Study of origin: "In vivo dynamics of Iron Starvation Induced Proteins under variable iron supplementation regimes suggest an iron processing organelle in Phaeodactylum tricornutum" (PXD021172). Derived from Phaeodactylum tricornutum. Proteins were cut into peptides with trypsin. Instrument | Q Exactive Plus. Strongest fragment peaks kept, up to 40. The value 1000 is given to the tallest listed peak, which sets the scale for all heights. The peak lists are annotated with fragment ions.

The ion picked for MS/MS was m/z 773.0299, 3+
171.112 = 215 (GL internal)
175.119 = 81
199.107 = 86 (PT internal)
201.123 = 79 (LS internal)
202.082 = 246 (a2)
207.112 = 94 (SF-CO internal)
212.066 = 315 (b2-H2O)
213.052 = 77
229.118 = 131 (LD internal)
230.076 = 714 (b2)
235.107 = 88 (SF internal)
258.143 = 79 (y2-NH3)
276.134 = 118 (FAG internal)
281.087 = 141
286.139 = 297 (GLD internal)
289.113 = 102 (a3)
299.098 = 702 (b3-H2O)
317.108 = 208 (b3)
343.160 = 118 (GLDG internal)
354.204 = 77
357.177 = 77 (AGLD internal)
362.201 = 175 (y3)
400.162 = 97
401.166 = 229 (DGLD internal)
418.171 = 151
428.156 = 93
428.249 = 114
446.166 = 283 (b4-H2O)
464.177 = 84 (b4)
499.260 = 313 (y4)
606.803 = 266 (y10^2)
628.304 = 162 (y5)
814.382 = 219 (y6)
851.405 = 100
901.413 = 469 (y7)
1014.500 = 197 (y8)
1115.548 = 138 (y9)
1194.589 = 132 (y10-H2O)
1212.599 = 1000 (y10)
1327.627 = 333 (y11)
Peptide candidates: {"[Carbamidomethyl]-DGSFAGLDGLDPTLSWEHSQK": "moderate"}